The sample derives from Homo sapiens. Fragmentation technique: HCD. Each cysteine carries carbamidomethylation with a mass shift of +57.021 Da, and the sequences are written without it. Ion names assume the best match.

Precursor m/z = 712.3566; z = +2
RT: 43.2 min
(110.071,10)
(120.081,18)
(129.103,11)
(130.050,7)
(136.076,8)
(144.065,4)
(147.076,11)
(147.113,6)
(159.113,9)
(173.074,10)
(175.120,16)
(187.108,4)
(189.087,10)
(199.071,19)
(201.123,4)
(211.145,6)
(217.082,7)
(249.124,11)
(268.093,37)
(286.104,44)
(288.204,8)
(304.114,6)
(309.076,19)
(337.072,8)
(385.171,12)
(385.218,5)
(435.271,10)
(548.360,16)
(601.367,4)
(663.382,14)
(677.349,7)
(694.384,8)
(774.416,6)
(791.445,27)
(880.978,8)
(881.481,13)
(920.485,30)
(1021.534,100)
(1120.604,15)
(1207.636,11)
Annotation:
175.120,y1+ +R
288.204,y2+ +L
435.271,y3+ +F
548.360,y4+ +L
663.382,y5+ +D
791.445,y6+ +Q
920.485,y7+ +E
1021.534,y8+ +T
1120.604,y9+ +V
1207.636,y10+ +S
217.082,b2+ +DT
304.114,b3+ +S
774.416,y6-NH3+
199.071,b2-H2O+
286.104,b3-H2O+
385.171,b4-H2O+
189.087,a2+
159.113,internal-SV-CO
187.108,internal-SV
201.123,internal-VT
120.081,imm(F)
Match: DTSVTEQDLFLR [99%]
Modifications: none
Matched intensity: 66%
Bond coverage: 10 of 11
Protein: N(6)-adenine-specific methyltransferase METTL4 (METTL4, Q8N3J2)
Protein positions: 225-236
Taxon: Homo sapiens
Precursor neutral mass: 1422.699 Da
Order not shown by the fragments: D1-T2